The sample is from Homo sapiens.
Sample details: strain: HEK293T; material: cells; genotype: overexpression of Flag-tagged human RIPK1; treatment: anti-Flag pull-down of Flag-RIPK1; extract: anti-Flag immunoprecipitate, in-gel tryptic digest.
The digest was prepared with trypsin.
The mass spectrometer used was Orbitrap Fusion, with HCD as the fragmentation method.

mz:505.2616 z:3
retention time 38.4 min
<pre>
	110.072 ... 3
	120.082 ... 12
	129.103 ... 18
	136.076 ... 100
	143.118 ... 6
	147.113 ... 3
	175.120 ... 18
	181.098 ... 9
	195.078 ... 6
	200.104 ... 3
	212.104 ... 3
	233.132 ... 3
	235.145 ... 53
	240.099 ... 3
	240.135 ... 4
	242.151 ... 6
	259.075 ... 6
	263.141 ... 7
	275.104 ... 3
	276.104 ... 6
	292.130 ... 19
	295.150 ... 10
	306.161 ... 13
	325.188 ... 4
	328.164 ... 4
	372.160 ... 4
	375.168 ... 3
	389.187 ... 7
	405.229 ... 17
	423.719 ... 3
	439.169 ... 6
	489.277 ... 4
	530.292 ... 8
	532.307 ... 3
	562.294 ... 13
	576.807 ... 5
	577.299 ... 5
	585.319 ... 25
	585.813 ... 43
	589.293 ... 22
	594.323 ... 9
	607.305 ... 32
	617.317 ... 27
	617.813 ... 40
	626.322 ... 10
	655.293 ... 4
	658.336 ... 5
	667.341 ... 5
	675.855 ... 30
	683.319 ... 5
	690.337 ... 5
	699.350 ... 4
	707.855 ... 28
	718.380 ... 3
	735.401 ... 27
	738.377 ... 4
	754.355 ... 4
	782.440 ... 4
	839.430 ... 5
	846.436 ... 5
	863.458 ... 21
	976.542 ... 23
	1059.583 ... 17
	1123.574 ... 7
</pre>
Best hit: VYQM[+15.9949]LQKW[+15.9949]VMR
Conf.: possible, 60%
Could also be: VYQM[+15.9949]LQKWVM[+15.9949]R (possible, 40%)
Source protein: Receptor-interacting serine/threonine-protein kinase 1 (RIPK1, Q13546)
Location: 628-638
Species: Homo sapiens
Precursor neutral mass: 1512.763 Da
Assigned peaks under the best match:
immonium Y	136.076
y1	175.120
a2	235.145
internal LQ	242.151
b2	263.141
internal QM[+15.9949]	276.104
internal YQ	292.130
y2	306.161
internal QM[+15.9949]L	389.187
y3	405.229
y6-NH3++	423.719
internal YQM[+15.9949]	439.169
y8-CH4SO++	530.292
y8++	562.294
y4-H2O	589.293
y9-CH4SO++	594.323
y4	607.305
y9-NH3++	617.813
y9++	626.322
y10-CH4SO++	675.855
y10++	707.855
y5-NH3	718.380
y5	735.401
y6-NH3	846.436
y6	863.458
y7	976.542
y8-CH4SO	1059.583
y8	1123.574